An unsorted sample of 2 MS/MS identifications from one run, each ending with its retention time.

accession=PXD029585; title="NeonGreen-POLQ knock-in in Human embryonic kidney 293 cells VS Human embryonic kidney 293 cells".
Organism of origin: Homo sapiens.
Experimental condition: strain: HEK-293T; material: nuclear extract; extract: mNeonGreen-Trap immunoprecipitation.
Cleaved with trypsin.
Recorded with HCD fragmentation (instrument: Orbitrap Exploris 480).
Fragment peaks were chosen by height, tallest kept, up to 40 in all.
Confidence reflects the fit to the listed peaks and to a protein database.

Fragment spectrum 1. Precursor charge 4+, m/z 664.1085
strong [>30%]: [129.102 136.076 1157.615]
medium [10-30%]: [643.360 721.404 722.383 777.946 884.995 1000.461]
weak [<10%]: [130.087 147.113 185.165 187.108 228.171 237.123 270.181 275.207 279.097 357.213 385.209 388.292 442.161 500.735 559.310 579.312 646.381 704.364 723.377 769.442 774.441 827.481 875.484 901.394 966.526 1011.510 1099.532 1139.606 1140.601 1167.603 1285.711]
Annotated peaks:
y1-H2O 129.102
y1-NH3 130.087
Y immonium 136.076
y1 147.113
b2 228.171
int VLG 270.181
y2 275.207
int YD 279.097
b3 357.213
int DVLG 385.209
y3 388.292
int YYD 442.161
b8 2+ 500.735
b5 559.310
y10 2+ 579.312
y11 2+ 643.360
y5 646.381
b6-H2O 704.364
y13 2+ 721.404
y6 774.441
y14 2+ 777.946
y15 2+ 827.481
y7 875.484
y16 2+ 884.995
y17 2+ 966.526
b8 1000.461
b9 1099.532
y10-H2O 1139.606
y10-H2O isotope 1140.601
y10 1157.615
y11 1285.711
Shortlist:
  VKETTYYDVLGVKPNATQEELKK, probability 0.99
RT (min): 47.6

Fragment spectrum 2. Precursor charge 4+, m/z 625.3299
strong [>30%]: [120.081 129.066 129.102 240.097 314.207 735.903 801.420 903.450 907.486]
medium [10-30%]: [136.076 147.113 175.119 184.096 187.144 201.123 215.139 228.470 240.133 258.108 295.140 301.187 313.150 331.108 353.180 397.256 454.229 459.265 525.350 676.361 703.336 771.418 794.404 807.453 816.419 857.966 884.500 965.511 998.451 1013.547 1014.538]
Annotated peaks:
y1-H2O 129.102
y1 147.113
b2-H2O 240.097
b2 258.108
int PSQ-H2O 295.140
int PSQ 313.150
b3-H2O 353.180
y3 397.256
b4-H2O 454.229
y4 525.350
y17 3+ 676.361
y12 2+ 735.903
y6 771.418
y13 2+ 801.420
y14 2+ 857.966
y7 884.500
y16 2+ 965.511
y8 1013.547
Shortlist:
  EQLTPSQIMSLEKEIMDKHLK, probability 0.99
RT (min): 70.4